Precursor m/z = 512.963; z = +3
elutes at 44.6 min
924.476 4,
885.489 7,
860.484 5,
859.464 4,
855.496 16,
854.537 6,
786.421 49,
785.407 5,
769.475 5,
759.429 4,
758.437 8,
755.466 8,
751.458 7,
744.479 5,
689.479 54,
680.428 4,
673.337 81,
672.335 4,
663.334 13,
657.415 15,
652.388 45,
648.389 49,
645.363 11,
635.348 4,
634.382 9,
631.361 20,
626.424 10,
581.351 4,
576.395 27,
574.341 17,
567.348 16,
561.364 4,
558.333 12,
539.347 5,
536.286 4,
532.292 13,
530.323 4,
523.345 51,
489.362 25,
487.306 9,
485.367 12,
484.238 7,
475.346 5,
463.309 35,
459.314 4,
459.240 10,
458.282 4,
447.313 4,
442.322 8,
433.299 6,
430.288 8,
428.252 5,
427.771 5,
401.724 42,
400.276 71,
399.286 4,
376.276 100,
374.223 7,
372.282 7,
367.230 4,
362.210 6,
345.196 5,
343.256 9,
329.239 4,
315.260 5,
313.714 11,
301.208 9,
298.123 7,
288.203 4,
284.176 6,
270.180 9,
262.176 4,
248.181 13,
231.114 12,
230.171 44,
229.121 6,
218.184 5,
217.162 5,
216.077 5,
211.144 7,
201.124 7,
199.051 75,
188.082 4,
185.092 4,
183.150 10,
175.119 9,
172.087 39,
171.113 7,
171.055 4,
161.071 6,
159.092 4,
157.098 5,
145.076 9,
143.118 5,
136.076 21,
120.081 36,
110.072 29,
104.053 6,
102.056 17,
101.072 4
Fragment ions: [(102.056, "immonium E"), (120.081, "immonium F"), (230.171, "cleaved tag"), (262.176, "y2^2+"), (345.196, "b1"), (367.230, "y4-H2O^2+"), (376.276, "y1"), (459.240, "b2"), (523.345, "y2"), (634.382, "y3-H2O"), (652.388, "y3"), (673.337, "b4"), (751.458, "y4"), (786.421, "b5"), (885.489, "b6")]
Best hit: (tmt)-DNVDLVEFK(tmt) (prob. 0.99)
PTMs: a TMT 6/10/11-plex tag on the N-terminus and a TMT 6/10/11-plex tag on K9; Molecular formula: C64[13C]8H115N13[15N]2O21; Explained intensity: 32%; Cleavages seen: 7 of 8; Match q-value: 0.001; Observed mass: 1535.867 Da; Residues the ladder does not order: V3-D4

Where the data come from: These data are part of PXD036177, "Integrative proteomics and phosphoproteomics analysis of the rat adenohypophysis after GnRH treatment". In terms of species, the sample is from Rattus norvegicus. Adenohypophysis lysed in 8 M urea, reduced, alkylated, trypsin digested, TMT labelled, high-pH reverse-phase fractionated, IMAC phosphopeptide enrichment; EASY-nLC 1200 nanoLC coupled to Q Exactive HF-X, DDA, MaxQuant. Conditions of this sample: material: adenohypophysis; multiplexed conditions: negative control and GnRH (gonadorelin) treated. Proteolysis: trypsin. Precursors were fragmented using HCD.